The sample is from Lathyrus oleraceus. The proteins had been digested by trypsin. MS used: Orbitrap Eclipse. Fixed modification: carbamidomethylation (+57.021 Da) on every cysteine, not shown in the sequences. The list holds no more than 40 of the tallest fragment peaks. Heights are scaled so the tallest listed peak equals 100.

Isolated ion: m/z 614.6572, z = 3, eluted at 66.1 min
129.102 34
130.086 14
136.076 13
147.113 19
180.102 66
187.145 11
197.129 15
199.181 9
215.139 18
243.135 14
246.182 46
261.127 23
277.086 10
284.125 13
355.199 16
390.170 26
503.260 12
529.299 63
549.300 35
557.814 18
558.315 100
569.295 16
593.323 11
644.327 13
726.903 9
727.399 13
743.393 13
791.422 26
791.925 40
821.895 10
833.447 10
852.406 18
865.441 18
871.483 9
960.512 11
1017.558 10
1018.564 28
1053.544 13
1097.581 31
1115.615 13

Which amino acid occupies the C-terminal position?
Residue: lysine (K).

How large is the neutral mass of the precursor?
Neutral mass = 3 × (m/z − 1.00728) = 1840.950 Da.

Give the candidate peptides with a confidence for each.
LM[+15.9949]ELLEPEKVDPADVK
Reliability: almost certain, 99%
Close rivals: none close

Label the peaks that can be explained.
147.113 is y1; 246.182 is y2; 529.299 is y5; 644.327 is y6; 743.393 is y7; 871.483 is y8; 1097.581 is y10; 549.300 is y10++; 726.903 is y13++; 791.422 is y14++; 261.127 is b2; 390.170 is b3; 129.102 is y1-H2O; 130.086 is y1-NH3; 197.129 is b2-CH4SO; 593.323 is parent-CH4SO+++; 284.125 is DPA internal; 355.199 is PEK internal; 569.295 is PEKVD internal; 727.399 is y13++ isotope; 791.925 is y14++ isotope

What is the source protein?
Zinc metalloprotease egy1 (KIW84_032921, A0A9D5B2Z6, Pisum sativum), residues 117 to 132.